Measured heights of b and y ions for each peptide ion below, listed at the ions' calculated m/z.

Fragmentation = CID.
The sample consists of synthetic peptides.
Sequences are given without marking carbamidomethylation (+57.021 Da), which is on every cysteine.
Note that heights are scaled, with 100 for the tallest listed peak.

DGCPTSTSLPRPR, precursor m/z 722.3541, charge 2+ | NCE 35
272.1717 : 1.0 [y2]
525.3256 : 3.0 [y4]
556.3146 : 6.0 [y10²⁺]
636.3299 : 2.0 [y11²⁺]
664.8406 : 100.0 [y12²⁺]
913.5214 : 1.0 [y8]
1111.6218 : 1.0 [y10]
1172.5365 : 1.0 [b11]

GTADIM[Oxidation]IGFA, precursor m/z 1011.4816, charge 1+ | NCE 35
458.2245 : 5.5 [b5]
554.2643 : 16.4 [y5]
605.2599 : 19.2 [b6]
667.3484 : 6.8 [y6]
718.3440 : 47.9 [b7]
775.3655 : 20.5 [b8]
782.3753 : 2.7 [y7]
853.4124 : 4.1 [y8]
922.4339 : 100.0 [b9]
954.4601 : 1.4 [y9]

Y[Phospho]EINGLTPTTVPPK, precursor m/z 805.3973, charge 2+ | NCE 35
244.1656 : 4.0 [y2]
341.2183 : 100.0 [y3]
373.0795 : 17.0 [b2]
440.2867 : 5.0 [y4]
486.1636 : 11.0 [b3]
541.3344 : 3.0 [y5]
562.8192 : 2.0 [y11²⁺]
600.2065 : 10.0 [b4]
619.3611 : 4.0 [y12²⁺]
642.3821 : 3.0 [y6]
657.2280 : 12.0 [b5]
683.8824 : 3.0 [y13²⁺]
739.4349 : 65.0 [y7]
770.3121 : 51.0 [b6]
840.4825 : 96.0 [y8]
871.3597 : 25.0 [b7]
953.5666 : 11.0 [y9]
1010.5881 : 31.0 [y10]
1069.4602 : 2.0 [b9]
1124.6310 : 34.0 [y11]
1170.5078 : 3.0 [b10]
1237.7151 : 6.0 [y12]
1269.5763 : 85.0 [b11]
1366.7577 : 2.0 [y13]

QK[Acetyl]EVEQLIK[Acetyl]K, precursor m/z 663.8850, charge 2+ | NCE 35
299.1714 : 9.0 [b2]
317.2183 : 64.0 [y2]
392.6954 : 1.0 [b6²⁺]
428.2140 : 9.0 [b3]
430.3024 : 36.0 [y3]
505.7795 : 3.0 [b8²⁺]
514.8030 : 2.0 [y8²⁺]
527.2824 : 6.0 [b4]
543.3865 : 35.0 [y4]
590.8323 : 5.0 [b9²⁺]
599.8557 : 2.0 [y9²⁺]
656.3250 : 4.0 [b5]
671.4450 : 20.0 [y5]
784.3835 : 3.0 [b6]
800.4876 : 100.0 [y6]
897.4677 : 9.0 [b7]
899.5560 : 45.0 [y7]
1010.5517 : 19.0 [b8]
1028.5986 : 51.0 [y8]
1180.6572 : 15.0 [b9]
1198.7042 : 2.0 [y9]

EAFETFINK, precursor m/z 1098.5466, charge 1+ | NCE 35
348.1554 : 16.4 [b3]
374.2398 : 35.8 [y3]
477.1980 : 16.4 [b4]
521.3082 : 56.7 [y4]
578.2457 : 65.7 [b5]
622.3559 : 100.0 [y5]
725.3141 : 94.0 [b6]
751.3985 : 37.3 [y6]
838.3981 : 56.7 [b7]
898.4669 : 58.2 [y7]
952.4411 : 20.9 [b8]
969.5040 : 37.3 [y8]

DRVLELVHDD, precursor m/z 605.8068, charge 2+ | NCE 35
249.0717 : 3.0 [y2]
272.1353 : 2.0 [b2]
299.6452 : 1.0 [y5²⁺]
371.2037 : 2.0 [b3]
386.1306 : 35.0 [y3]
413.2451 : 3.0 [b7²⁺]
420.7085 : 1.0 [y7²⁺]
470.2427 : 2.0 [y8²⁺]
481.7745 : 52.0 [b8²⁺]
484.2878 : 11.0 [b4]
485.1991 : 10.0 [y4]
539.2880 : 81.0 [b9²⁺]
548.2933 : 50.0 [y9²⁺]
598.2831 : 6.0 [y5]
613.3304 : 12.0 [b5]
726.4145 : 20.0 [b6]
727.3257 : 10.0 [y6]
825.4828 : 100.0 [b7]
840.4098 : 3.0 [y7]
939.4782 : 3.0 [y8]
962.5418 : 3.0 [b8]